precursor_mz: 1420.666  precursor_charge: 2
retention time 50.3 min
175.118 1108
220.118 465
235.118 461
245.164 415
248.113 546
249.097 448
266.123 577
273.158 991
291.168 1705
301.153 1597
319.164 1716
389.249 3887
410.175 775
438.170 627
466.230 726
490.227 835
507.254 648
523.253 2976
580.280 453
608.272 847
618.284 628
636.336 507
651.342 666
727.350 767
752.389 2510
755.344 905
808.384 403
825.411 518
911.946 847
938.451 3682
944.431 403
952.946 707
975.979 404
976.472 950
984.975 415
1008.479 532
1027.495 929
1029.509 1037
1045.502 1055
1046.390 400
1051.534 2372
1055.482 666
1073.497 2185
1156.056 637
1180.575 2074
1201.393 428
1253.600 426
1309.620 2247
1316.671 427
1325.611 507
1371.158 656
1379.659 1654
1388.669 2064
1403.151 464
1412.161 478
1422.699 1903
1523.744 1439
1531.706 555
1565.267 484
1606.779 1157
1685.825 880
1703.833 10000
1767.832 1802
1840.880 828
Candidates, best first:
* (ac)-LYFGLGDQHPM(ox)TLEEIGETFDLTR	probable
PTMs: acetylation on the N-terminus and oxidation on M11
Calculated monoisotopic mass: 2839.3375 Da
Intensity explained: 71%
Bond coverage: 17 of 23
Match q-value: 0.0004
Source protein: RNA polymerase, sigma 70 subunit, RpoD family (Fjoh_1433, A5FK06)
Protein positions: 236-259
Species: Flavobacterium johnsoniae
Observed mass: 2839.317 Da
What each peak is:
175.118 y1+
389.249 y3+
651.342 y5+
752.389 y6+
938.451 y8+
1051.534 y9+
1180.575 y10+
1309.620 y11+
1422.699 y12+
1523.744 y13+
1767.832 y15+
952.946 y16++
319.164 b2+
466.230 b3+
523.253 b4+
636.336 b5+
808.384 b7+
1073.497 b9+
1531.706 b13+
1606.779 y14-CH4SO+
1703.833 y15-CH4SO+
944.431 y16-NH3++
301.153 b2-H2O+
1055.482 b9-H2O+
291.168 a2+
1045.502 a9+
1388.669 parent-CH4SO++
1412.161 parent-NH3++
235.118 int. HP
266.123 int. QH
438.170 int. GDQH

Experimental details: Derived from Flavobacterium johnsoniae UW101. Sample details: strain: UW101; material: soluble fraction; extract: SDS-PAGE gel bands, trypsin digest. Protease: trypsin. Instrument for these spectra: Orbitrap Fusion Lumos.